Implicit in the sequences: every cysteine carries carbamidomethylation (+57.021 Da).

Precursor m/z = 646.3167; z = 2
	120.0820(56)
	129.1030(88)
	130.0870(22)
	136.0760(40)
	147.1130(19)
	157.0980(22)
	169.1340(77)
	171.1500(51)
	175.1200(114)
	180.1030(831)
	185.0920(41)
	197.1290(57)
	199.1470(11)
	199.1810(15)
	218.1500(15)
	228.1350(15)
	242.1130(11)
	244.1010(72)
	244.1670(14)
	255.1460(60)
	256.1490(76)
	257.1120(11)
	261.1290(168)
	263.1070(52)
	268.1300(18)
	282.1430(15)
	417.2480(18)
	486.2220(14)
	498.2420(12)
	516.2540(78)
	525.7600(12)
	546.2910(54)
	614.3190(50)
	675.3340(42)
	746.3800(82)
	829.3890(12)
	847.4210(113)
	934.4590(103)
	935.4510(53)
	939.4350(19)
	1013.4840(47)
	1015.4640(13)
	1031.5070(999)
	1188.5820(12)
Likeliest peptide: LM[Oxidation]PSTAEELER
Reliability: 99%
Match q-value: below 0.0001
Peak assignments: y9 1031.51 | b2 261.13 | y1 175.12 | y7 847.42 | y8 934.46 | y9^2 516.25 | b2-CH4SO 197.13 | y4 546.29 | precursor-CH4SO^2 614.32 | y5 675.33 | internal-PS 185.09 | internal-PS-CO 157.10 | y3 417.25 | internal-PSTAE 486.22

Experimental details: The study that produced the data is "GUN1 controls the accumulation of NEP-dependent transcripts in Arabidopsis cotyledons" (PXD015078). Source species: Arabidopsis thaliana. The proteins underwent trypsin digestion. Instrument = Q Exactive.